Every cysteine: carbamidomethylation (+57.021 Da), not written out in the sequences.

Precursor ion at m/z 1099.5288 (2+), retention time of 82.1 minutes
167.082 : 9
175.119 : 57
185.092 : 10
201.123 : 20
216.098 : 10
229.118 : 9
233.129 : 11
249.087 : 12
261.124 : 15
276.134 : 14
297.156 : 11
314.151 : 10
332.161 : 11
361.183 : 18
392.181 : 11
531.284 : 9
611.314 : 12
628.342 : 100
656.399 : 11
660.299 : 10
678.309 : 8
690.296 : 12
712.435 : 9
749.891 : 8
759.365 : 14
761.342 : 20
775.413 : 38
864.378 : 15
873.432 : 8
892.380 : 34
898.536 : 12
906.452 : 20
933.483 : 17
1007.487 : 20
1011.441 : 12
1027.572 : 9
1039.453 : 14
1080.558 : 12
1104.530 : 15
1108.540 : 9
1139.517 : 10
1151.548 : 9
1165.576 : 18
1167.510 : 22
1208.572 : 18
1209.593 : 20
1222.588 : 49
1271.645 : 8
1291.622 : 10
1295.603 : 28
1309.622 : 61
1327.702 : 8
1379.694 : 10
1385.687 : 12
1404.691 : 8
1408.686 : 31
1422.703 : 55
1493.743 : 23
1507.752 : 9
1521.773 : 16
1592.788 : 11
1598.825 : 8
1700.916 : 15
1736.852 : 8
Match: none found

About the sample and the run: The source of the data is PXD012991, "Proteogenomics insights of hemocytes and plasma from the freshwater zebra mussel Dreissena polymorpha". The material is from Dreissena polymorpha. Enzyme: trypsin. Instrument for these spectra: Q Exactive.